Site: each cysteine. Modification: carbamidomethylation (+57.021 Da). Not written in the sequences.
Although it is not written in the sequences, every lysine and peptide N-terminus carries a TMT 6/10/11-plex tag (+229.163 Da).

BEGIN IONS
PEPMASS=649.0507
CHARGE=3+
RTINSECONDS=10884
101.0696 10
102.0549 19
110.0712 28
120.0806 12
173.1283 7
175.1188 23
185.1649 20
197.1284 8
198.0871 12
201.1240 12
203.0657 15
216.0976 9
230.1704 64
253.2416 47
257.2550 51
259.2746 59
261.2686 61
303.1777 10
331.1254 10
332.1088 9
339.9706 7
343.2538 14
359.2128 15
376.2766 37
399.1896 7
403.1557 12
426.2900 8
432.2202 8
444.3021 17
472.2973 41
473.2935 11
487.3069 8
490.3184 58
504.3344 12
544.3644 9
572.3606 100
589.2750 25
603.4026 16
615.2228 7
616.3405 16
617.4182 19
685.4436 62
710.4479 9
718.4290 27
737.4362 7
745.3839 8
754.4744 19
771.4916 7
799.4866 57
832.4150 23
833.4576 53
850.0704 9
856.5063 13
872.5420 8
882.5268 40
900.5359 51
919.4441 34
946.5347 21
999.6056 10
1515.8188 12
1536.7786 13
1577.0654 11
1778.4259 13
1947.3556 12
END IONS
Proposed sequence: ITQLNTVLDDLNK
Match probability: 99%
Other candidates: n/a
Molecular formula: C80[13C]8H151N19[15N]2O27 | Monoisotopic mass: 1944.1297 Da | Error: +0.3 ppm | Intensity explained: 50% | Bonds covered: 12 of 12 | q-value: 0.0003 | From protein: ATP-binding cassette, subfamily D (ALD), member 3 (MGAL_10B049495, A0A8B6FRN5) | Residues: 390-402 | Protein's organism: Mytilus galloprovincialis | Measured neutral mass: 1944.130 Da | Stretches of unproven order: none
Peak annotations: Imm-Q 101.07 | internal-TV-CO 173.13 | internal-NT-H2O 198.09 | internal-TV 201.12 | internal-NT 216.10 | whole tag 230.17 | b(1) 343.25 | y(1) 376.28 | b(2)-H2O 426.29 | b(2) 444.30 | y(2)-NH3 473.29 | y(2) 490.32 | a(3) 544.36 | b(3) 572.36 | y(3) 603.40 | b(4) 685.44 | y(4) 718.43 | a(5) 771.49 | b(5) 799.49 | y(5) 833.46 | a(6) 872.54 | b(6)-H2O 882.53 | b(6) 900.54 | y(6) 946.53 | b(7) 999.61

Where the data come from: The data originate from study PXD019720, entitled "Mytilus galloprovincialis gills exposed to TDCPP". The specimen is from Mytilus galloprovincialis. Sample conditions: run type: fraction series; material: gills; mixed conditions: control, solvent control (acetone) and TDCPP 10 µg/L at 7 and 28 days; extract: high pH reversed-phase peptide fraction; fraction: fraction 5. The peptides come from proteins digested with trypsin. For these measurements the instrument was LTQ Orbitrap Elite.